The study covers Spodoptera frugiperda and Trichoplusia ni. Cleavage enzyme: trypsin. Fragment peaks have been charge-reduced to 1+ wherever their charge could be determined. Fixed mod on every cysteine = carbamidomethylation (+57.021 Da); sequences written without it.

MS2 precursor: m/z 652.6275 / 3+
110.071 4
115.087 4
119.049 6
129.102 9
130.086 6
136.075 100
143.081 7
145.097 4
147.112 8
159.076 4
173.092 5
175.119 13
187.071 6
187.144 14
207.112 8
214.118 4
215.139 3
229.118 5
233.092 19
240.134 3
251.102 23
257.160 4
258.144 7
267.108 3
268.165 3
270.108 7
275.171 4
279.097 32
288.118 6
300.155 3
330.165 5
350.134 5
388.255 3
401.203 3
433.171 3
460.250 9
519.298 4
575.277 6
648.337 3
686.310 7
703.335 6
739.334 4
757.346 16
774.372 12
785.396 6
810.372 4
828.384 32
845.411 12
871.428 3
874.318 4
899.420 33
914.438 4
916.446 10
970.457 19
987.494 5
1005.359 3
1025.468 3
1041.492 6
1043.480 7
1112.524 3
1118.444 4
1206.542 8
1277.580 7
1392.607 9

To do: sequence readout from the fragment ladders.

The 3+ precursor at m/z 652.6275 corresponds to a neutral mass of 1954.861 Da.

Starting from water plus a proton (19.018), the y series reads from the C-terminus:
y1 147.112: +128.094 = K
y2 275.171: +128.059 = Q
y3 388.255: +113.084 = L/I
y4 519.298: +131.043 = M
y5 648.337: +129.039 = E
y6 785.396: +137.059 = H
y7 914.438: +129.042 = E
y8 1043.480: +129.042 = E
y9 1206.542: +163.062 = Y
y10 1277.580: +71.038 = A
y11 1392.607: +115.027 = D
From: last y ion; to: whole peptide (MH+); difference: 563.26 = a gap of unknown composition

b-ion ladder, read starting at the N-terminus, from a single proton (1.007):
b2 279.097: +278.090 = possibly D + Y, or F + M, or M + M(+15.99)
b3 350.134: +71.037 = A

Between the cleavages of b 350.134 and y 1392.607, by the precursor mass: 214.13 = possibly L/I + T

Together the steps give [278.090 Da]A[214.13 Da]DAYEEHEMLQK, with each open stretch written as its mass. Each L may be isoleucine.

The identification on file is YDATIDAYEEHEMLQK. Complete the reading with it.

Gap 278.090 -> YD (278.090)
Gap 214.13 -> TI (214.132)
Peptide mass: 1954.862 Da (calculated).

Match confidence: secure, 99%
Peak identities:
- H immonium, 110.071
- y1-H2O, 129.102
- y1-NH3, 130.086
- Y immonium, 136.075
- internal AT-CO, 145.097
- y1, 147.112
- internal DA-CO, 159.076
- internal AT, 173.092
- internal DA, 187.071
- internal TI-CO, 187.144
- internal TI, 215.139
- internal ID, 229.118
- a2, 251.102
- y2-H2O, 257.160
- y2-NH3, 258.144
- internal EH, 267.108
- internal DAT-H2O, 270.108
- y2, 275.171
- b2, 279.097
- internal DAT, 288.118
- internal IDA, 300.155
- internal TID, 330.165
- b3, 350.134
- y3, 388.255
- internal DATI, 401.203
- b4-H2O, 433.171
- y4, 519.298
- y5, 648.337
- y6, 785.396
- y7, 914.438
- y8-H2O, 1025.468
- y8, 1043.480
- y9, 1206.542
- y10, 1277.580
- y11, 1392.607